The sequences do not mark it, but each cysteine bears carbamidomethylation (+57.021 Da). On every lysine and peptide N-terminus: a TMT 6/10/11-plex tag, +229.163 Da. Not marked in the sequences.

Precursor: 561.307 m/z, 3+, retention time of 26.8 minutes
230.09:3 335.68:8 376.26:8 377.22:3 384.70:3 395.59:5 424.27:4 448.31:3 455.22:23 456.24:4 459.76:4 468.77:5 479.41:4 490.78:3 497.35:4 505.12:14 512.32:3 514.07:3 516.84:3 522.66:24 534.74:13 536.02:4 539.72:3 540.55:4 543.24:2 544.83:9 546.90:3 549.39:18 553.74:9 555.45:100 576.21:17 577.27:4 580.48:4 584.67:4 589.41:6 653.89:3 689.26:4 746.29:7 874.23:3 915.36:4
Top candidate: RSPGT(ph)GAGLAEK
Chance of being right: 60%
Not ruled out: RS(ph)PGTGAGLAEK 40%
The site of the modification is ambiguous.
Observed mass: 1680.899 Da
What each peak is (first sequence):
- 376.26: y1
- 448.31: b8-H3PO4^2+
- 455.22: b2-H2O
- 468.77: b7^2+
- 497.35: b8^2+
- 505.12: y2
- 544.83: b9-H2O^2+
- 553.74: b9^2+
- 555.45: precursor-H2O^3+
- 576.21: y3
- 577.27: y3 M+1
- 589.41: b10^2+
- 653.89: b11^2+
- 689.26: y4
- 746.29: y5

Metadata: Organism: Mus musculus. The digesting enzyme was trypsin. Frag. method: CID. Fragment tolerance: 0.5 m/z.